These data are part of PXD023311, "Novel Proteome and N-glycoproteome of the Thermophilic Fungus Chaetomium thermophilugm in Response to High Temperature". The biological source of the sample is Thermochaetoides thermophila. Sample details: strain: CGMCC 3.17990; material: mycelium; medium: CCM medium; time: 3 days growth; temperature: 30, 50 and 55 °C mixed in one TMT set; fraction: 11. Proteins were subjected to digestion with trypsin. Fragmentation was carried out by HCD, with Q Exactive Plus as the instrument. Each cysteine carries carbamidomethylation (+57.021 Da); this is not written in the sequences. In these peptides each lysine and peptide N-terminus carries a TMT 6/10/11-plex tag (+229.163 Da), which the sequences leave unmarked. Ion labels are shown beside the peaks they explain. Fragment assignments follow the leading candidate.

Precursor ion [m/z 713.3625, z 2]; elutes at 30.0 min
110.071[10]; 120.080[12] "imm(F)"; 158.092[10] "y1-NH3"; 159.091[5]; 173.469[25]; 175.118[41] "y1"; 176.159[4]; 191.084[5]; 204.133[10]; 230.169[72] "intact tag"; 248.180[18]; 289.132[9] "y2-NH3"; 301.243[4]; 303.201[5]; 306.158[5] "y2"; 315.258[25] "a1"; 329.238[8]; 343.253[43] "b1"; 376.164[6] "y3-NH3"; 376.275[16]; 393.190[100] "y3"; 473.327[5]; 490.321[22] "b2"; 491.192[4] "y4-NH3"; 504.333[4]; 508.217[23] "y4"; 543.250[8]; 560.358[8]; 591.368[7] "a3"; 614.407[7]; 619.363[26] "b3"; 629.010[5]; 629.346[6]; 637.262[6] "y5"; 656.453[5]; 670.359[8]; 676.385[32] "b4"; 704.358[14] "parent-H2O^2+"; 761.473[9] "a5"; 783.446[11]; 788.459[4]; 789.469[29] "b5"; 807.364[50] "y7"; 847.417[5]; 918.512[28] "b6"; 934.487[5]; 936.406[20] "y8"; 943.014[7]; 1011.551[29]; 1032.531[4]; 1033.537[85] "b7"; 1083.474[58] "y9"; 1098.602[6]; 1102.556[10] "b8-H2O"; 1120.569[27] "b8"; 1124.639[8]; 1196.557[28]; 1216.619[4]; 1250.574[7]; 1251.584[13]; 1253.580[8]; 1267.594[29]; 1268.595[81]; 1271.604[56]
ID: LFEGIEDSMR
P(correct): 0.99
Precursor error: -4.8 ppm
Explained intensity: 62%
Backbone bonds with an ion: 9 of 9
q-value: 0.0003
From protein: GMP synthase [glutamine-hydrolyzing] (CTHT_0036600, G0S7K1)
Location: 126-135
Protein's organism: Chaetomium thermophilum
Measured neutral mass: 1424.710 Da
Order not fixed by the main ion series: none